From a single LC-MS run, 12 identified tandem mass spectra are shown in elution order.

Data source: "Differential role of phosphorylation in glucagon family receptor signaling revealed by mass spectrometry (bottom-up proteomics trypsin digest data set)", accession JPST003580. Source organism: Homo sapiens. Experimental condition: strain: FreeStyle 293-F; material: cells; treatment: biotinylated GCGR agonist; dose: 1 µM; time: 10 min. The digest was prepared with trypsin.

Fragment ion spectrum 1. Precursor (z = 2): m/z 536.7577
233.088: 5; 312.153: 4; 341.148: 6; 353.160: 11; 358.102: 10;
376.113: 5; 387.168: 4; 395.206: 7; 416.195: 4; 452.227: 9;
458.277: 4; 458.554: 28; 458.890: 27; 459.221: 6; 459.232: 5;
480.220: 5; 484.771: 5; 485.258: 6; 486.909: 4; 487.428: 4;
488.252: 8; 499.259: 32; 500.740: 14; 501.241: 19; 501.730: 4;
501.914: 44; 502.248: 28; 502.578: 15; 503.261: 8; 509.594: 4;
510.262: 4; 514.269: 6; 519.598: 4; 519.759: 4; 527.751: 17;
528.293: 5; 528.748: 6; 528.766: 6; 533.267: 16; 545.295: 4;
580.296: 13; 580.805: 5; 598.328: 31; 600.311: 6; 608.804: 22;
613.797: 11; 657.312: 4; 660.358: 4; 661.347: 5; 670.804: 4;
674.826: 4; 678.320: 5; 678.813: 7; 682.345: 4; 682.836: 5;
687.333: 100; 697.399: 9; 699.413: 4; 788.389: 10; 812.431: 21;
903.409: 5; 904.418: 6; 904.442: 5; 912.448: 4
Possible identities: {"EMDVVSQHK": "99%"}
Bonds covered: 4 of 8
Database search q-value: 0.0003
Protein: Stalled ribosome sensor GCN1 (GCN1, Q92616)
Order taken from the database: E1-M2, S6-K9
Labelled peaks: 358.102 -> b3-H2O, 376.113 -> b3, 395.206 -> y3-NH3, 499.259 -> y4, 527.751 -> p-H2O++, 598.328 -> y5, 697.399 -> y6, 812.431 -> y7

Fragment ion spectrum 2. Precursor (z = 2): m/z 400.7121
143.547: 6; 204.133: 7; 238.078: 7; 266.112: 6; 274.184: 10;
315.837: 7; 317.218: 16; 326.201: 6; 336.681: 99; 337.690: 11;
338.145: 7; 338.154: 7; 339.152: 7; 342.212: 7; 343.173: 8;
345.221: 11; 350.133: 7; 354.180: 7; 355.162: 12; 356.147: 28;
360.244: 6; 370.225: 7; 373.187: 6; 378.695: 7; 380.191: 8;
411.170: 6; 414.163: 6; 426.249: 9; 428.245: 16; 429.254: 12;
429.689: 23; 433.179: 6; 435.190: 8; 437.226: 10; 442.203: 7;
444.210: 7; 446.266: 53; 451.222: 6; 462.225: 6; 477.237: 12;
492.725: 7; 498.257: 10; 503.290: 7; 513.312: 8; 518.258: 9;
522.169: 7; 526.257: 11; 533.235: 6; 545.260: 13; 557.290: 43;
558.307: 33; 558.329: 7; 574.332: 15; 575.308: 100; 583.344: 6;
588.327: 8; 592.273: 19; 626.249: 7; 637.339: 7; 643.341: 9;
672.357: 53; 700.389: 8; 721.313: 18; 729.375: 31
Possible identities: {"AGPEELGK": "99%"}
Bonds covered: 6 of 7
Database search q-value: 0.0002
Protein: DNA repair protein XRCC1 (XRCC1, P18887)
Order taken from the database: G7-K8
Labelled peaks: 204.133 -> y2, 317.218 -> y3, 336.681 -> y6++, 355.162 -> b4, 356.147 -> int PEE, 428.245 -> y4-H2O, 446.266 -> y4, 557.290 -> y5-H2O, 575.308 -> y5, 672.357 -> y6, 729.375 -> y7

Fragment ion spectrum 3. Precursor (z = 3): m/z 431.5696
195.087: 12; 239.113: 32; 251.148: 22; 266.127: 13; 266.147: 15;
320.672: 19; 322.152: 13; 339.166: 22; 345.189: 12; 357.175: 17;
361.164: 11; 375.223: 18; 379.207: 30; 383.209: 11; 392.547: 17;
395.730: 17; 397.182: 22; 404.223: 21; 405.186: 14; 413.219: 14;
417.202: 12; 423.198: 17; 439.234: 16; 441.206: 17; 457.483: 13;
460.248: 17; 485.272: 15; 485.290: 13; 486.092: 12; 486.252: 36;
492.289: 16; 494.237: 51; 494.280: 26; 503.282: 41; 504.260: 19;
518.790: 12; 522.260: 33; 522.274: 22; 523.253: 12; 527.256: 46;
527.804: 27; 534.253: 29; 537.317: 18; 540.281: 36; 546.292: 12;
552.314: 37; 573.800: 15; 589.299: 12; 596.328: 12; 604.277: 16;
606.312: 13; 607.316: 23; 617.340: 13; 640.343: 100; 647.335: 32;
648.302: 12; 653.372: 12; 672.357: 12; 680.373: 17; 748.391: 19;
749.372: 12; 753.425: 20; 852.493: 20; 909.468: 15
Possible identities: {"THTTVIHQLDK": "99%"}
Bonds covered: 8 of 10
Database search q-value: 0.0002
Protein: LETM1 domain-containing protein 1 (LETMD1, Q6P1Q0)
Order taken from the database: L9-D10
Labelled peaks: 239.113 -> b2, 320.672 -> y5++, 322.152 -> b3-H2O, 357.175 -> int QLD, 375.223 -> y3, 379.207 -> int IHQ, 423.198 -> b4-H2O, 441.206 -> b4, 485.272 -> y4-H2O, 486.252 -> y4-NH3, 492.289 -> int IHQL, 494.237 -> int HQLD, 503.282 -> y4, 518.790 -> y9-H2O++, 522.274 -> b5-H2O, 527.804 -> y9++, 540.281 -> b5, 573.800 -> b10++, 596.328 -> y10++, 640.343 -> y5, 653.372 -> b6, 753.425 -> y6, 852.493 -> y7

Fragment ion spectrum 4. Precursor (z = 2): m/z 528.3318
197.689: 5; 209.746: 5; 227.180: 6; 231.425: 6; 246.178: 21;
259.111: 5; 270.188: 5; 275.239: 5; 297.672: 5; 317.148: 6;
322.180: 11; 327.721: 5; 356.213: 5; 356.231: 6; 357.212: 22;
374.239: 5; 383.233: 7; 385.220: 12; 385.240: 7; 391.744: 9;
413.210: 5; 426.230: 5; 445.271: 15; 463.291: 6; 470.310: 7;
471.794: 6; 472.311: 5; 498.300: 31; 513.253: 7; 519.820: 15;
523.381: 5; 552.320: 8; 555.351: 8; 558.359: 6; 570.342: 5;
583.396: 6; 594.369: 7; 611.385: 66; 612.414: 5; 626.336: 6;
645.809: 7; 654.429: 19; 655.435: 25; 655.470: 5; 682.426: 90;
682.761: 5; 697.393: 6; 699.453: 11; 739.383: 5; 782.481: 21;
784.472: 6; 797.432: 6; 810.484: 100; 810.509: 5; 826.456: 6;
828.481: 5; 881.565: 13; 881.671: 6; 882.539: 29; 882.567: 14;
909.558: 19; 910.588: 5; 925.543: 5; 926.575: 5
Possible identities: {"IRDILAQVK": "99%"}
Bonds covered: 8 of 8
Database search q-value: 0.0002
Order taken from the database: none
Labelled peaks: 246.178 -> y2, 270.188 -> b2, 357.212 -> y3-NH3, 374.239 -> y3, 385.220 -> b3, 445.271 -> y4, 470.310 -> a4, 471.794 -> y8++, 498.300 -> b4, 519.820 -> p-NH3++, 558.359 -> y5, 594.369 -> b5-NH3, 611.385 -> b5, 654.429 -> y6-NH3, 682.426 -> b6, 782.481 -> a7, 810.484 -> b7, 909.558 -> b8, 925.543 -> y8-NH3

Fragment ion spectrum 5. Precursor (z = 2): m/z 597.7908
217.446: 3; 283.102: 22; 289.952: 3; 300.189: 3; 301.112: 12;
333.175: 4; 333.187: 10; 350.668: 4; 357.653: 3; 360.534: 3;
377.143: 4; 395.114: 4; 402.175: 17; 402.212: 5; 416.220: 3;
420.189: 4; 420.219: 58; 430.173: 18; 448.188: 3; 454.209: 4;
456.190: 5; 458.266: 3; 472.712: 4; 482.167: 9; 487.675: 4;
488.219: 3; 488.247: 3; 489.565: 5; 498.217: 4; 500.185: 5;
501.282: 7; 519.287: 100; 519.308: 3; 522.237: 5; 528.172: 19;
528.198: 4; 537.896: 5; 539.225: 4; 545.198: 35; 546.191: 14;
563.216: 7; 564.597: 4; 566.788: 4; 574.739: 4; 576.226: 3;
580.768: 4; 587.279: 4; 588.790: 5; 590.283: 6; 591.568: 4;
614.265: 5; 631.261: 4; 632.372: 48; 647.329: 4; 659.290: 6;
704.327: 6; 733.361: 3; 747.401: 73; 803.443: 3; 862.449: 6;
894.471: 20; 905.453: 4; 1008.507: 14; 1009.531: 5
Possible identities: {"EGNFDIVSGTR": "99%"}
Bonds covered: 7 of 10
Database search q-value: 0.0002
Protein: Dolichol-phosphate mannosyltransferase subunit 1 (DPM1, O60762)
Order taken from the database: E1-G2, G9-R11
Labelled peaks: 283.102 -> b3-H2O, 300.189 -> int IVS, 301.112 -> b3, 333.187 -> y3, 377.143 -> int NFD, 402.212 -> y4-H2O, 420.189 -> a4, 420.219 -> y4, 430.173 -> b4-H2O, 448.188 -> b4, 501.282 -> y5-H2O, 519.287 -> y5, 545.198 -> b5-H2O, 546.191 -> b5-NH3, 563.216 -> b5, 588.790 -> p-H2O++, 632.372 -> y6, 747.401 -> y7, 894.471 -> y8, 1008.507 -> y9

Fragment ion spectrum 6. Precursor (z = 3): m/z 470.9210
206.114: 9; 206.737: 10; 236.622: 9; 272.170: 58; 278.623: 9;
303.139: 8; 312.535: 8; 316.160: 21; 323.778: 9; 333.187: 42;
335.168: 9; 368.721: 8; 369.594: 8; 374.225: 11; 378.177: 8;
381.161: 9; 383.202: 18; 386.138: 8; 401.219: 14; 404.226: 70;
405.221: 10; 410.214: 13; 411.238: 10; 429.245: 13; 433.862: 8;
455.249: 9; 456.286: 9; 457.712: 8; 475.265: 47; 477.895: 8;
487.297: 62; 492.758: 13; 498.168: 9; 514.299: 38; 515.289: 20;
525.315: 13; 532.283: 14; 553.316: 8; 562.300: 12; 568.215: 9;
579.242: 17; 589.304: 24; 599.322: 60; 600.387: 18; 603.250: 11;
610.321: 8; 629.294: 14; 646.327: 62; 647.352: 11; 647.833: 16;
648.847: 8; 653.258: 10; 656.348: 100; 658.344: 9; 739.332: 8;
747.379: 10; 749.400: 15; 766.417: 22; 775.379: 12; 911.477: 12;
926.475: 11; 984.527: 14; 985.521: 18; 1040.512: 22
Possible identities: {"VNGRPLEMIEPR": "99%"}
Bonds covered: 7 of 11
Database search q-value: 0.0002
Protein: Small ribosomal subunit protein uS9 (RPS16, P62249)
Order taken from the database: G3-R4, P5-E7, P11-R12
Labelled peaks: 272.170 -> y2, 383.202 -> y3-H2O, 401.219 -> y3, 410.214 -> b4-NH3, 492.758 -> y8++, 514.299 -> y4, 562.300 -> y9-NH3++, 599.322 -> y10++, 610.321 -> b11-NH3++, 647.352 -> y11-H2O++, 647.833 -> y11-NH3++, 656.348 -> y11++, 749.400 -> b7-NH3, 766.417 -> b7, 984.527 -> y8

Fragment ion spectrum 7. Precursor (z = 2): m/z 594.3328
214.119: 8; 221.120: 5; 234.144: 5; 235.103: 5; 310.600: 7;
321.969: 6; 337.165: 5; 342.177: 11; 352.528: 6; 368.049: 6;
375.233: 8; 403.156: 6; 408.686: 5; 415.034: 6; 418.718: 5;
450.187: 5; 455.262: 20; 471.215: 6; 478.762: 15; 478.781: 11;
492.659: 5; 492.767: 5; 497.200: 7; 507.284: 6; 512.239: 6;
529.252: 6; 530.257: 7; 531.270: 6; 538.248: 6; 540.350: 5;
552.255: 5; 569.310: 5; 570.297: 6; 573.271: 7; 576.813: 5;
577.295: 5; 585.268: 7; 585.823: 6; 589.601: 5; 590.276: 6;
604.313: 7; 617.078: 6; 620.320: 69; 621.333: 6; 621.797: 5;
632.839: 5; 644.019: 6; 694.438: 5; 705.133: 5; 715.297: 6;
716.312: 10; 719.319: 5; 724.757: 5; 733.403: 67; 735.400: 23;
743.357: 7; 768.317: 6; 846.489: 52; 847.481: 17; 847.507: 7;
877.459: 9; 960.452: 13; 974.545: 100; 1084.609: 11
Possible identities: {"NVQILNMVTR": "99%"}
Bonds covered: 5 of 9
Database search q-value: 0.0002
Order taken from the database: N1-V2, N6-M7, V8-R10
Labelled peaks: 214.119 -> b2, 342.177 -> b3, 375.233 -> y3, 455.262 -> b4, 585.823 -> p-NH3++, 620.320 -> y5, 733.403 -> y6, 846.489 -> y7, 974.545 -> y8

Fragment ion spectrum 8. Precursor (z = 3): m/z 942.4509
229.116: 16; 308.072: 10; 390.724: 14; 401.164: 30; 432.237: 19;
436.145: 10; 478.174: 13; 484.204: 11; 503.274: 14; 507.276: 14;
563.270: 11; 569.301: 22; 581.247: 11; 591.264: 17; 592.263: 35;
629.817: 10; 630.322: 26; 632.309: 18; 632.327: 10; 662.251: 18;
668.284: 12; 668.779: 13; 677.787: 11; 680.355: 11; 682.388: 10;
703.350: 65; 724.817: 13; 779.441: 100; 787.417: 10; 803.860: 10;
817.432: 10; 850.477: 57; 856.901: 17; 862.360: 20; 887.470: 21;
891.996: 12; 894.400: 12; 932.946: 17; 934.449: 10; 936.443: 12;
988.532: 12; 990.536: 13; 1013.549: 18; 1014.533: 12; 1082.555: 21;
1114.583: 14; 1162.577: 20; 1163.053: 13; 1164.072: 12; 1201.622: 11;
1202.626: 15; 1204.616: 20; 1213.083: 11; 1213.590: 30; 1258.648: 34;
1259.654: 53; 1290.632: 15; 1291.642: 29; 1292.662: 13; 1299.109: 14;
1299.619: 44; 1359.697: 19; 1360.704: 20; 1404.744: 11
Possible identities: {"VEGDTC[Carbamidomethyl]SLNEFTITGSTYAPIGEVHK": "99%"}
Bonds covered: 15 of 25
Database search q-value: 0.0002
Protein: Sarcoplasmic/endoplasmic reticulum calcium ATPase 2 (ATP2A2, P16615)
Order taken from the database: V1-E2, G3-D4, S7-L8, N9-F11, T12-I13, G22-K26
Labelled peaks: 229.116 -> b2, 401.164 -> b4, 484.204 -> b5-H2O, 507.276 -> y9++, 569.301 -> y5, 629.817 -> y12++, 662.251 -> b6, 680.355 -> y13++, 682.388 -> y6, 779.441 -> y7, 787.417 -> y15++, 850.477 -> y8, 862.360 -> b8, 936.443 -> p-H2O+++, 1013.549 -> y9, 1082.555 -> y20++, 1114.583 -> y10, 1162.577 -> y21++, 1201.622 -> y11, 1202.626 -> y11 isotope, 1213.083 -> y22++, 1213.590 -> y22++ isotope, 1258.648 -> y12, 1299.109 -> y24++, 1359.697 -> y13, 1360.704 -> y13 isotope
Probably mixed in: AVC[Carbamidomethyl]M[Oxidation]LSNTTAIAEAWAR [z=2] - 432.237 -> y3, 503.274 -> y4, 591.264 -> b5, 703.350 -> y6, 887.470 -> y8

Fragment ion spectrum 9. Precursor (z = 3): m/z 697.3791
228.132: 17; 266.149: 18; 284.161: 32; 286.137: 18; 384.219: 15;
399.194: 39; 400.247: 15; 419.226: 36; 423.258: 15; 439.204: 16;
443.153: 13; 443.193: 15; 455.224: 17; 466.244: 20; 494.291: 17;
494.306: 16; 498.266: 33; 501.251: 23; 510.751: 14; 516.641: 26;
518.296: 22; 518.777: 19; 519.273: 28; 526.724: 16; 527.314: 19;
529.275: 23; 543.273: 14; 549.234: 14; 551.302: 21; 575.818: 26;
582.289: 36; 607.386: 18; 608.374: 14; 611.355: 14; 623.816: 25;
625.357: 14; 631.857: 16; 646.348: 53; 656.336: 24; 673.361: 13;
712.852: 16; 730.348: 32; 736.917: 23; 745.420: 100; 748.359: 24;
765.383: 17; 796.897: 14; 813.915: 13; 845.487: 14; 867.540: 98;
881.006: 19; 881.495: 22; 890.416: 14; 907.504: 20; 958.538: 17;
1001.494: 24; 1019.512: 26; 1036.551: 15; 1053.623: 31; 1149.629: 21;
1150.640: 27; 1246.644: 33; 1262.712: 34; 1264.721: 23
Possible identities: {"VPSFSETLSALNVVQVAGGSK": "90%"}
Bonds covered: 9 of 20
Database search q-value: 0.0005
Protein: E3 ubiquitin-protein ligase HERC2 (HERC2, O95714)
Order taken from the database: V1-S3, F4-T7, L8-A10, A17-K21
Labelled peaks: 266.149 -> b3-H2O, 284.161 -> b3, 419.226 -> y5, 518.296 -> y6, 527.314 -> y11-H2O++, 646.348 -> y7, 730.348 -> b7-H2O, 745.420 -> y8, 748.359 -> b7, 958.538 -> y10, 1001.494 -> b10-H2O, 1019.512 -> b10, 1053.623 -> y11-H2O, 1246.644 -> b12
Probably mixed in: ESIGNVQVLLEYHIAYLK [z=3] - 607.386 -> y5, 907.504 -> y7, 1036.551 -> y8, 1149.629 -> y9

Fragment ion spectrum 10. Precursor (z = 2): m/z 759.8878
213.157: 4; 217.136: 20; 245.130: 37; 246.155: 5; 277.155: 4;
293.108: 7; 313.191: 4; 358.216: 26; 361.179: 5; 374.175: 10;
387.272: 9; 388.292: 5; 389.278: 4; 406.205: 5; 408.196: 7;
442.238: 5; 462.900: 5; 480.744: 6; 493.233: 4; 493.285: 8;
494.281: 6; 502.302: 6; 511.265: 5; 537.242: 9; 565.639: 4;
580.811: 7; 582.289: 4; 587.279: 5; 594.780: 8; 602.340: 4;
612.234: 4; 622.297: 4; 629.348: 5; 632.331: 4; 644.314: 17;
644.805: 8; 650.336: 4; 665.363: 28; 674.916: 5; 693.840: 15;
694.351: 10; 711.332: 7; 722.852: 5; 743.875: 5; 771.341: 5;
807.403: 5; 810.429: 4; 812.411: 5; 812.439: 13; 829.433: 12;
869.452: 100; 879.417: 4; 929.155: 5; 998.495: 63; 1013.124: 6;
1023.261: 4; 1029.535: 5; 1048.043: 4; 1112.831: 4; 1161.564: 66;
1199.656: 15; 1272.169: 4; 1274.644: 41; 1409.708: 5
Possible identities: {"LMLYEGFYDVLR": "99%"}
Bonds covered: 7 of 11
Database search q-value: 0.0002
Protein: Fanconi anemia group I protein (FANCI, Q9NVI1)
Order taken from the database: L1-M2, G6-F7, V10-R12
Labelled peaks: 217.136 -> a2, 245.130 -> b2, 277.155 -> int LY, 358.216 -> b3, 387.272 -> y3, 408.196 -> int MLY, 502.302 -> y4, 537.242 -> int MLYE, 665.363 -> y5, 869.452 -> y7, 998.495 -> y8, 1161.564 -> y9, 1274.644 -> y10

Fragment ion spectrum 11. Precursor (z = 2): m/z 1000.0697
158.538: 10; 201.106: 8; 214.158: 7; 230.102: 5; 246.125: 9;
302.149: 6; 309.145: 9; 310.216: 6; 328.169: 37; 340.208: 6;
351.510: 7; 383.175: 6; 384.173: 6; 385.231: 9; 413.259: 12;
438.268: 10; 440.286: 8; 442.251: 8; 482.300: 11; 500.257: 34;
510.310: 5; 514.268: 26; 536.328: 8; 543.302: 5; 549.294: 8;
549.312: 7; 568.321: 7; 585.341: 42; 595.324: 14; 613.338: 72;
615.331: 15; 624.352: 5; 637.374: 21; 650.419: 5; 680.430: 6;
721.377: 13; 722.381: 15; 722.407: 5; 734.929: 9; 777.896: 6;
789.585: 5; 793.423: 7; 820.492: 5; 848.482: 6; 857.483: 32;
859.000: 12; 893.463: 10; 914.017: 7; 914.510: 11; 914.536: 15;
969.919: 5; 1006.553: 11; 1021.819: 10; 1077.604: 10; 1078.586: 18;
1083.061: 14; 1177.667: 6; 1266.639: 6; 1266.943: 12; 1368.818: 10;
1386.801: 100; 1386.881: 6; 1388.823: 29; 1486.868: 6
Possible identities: {"TALPMVPIVALTATASSSIR": "90%"}
Bonds covered: 9 of 19
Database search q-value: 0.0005
Protein: Bifunctional 3'-5' exonuclease/ATP-dependent helicase WRN (WRN, Q14191)
Order taken from the database: T1-A2, P4-M5, P7-V9, T12-A13, T14-A15, S16-R20
Labelled peaks: 328.169 -> int PMV, 514.268 -> b5, 549.294 -> y5, 585.341 -> a6, 595.324 -> b6-H2O, 613.338 -> b6, 637.374 -> int PMVPIV, 721.377 -> y7, 734.929 -> y15-NH3++, 848.482 -> y17-H2O++, 857.483 -> y17++, 893.463 -> y9, 914.017 -> y18++, 1006.553 -> y10, 1077.604 -> y11, 1386.801 -> y14

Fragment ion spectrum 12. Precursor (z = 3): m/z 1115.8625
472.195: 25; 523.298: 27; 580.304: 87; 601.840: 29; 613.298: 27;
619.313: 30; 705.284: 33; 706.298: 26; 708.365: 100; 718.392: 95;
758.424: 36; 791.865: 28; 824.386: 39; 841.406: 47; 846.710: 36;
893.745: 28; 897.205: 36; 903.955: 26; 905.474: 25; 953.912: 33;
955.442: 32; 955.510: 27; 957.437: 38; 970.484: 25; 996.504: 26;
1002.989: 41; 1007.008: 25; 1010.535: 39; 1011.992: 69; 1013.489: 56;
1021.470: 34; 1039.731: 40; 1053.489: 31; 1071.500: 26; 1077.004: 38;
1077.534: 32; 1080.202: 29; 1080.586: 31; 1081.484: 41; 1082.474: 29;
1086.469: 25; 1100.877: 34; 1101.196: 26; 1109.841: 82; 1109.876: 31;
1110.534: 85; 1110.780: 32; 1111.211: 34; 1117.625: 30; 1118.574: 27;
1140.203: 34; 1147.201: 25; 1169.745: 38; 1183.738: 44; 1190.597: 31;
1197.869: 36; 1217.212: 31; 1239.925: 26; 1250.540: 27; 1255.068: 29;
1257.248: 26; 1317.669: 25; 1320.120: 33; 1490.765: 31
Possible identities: {"RVEYAVLDELEDFTDNLELDEEGAGGFTAK": "90%"}
Bonds covered: 11 of 29
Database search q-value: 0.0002
Protein: Microprocessor complex subunit DGCR8 (DGCR8, Q8WYQ5)
Order taken from the database: R1-A5, L7-E11, F13-N16, E18-L19, D20-E21, G23-A24, G26-K30
Labelled peaks: 523.298 -> y5, 580.304 -> y6, 619.313 -> b5, 708.365 -> y8, 718.392 -> b6, 824.386 -> y16-H2O++, 955.442 -> b16++, 957.437 -> y18++, 1002.989 -> b17-H2O++, 1011.992 -> b17++, 1081.484 -> y11, 1109.841 -> p-H2O+++, 1255.068 -> b21++, 1317.669 -> b11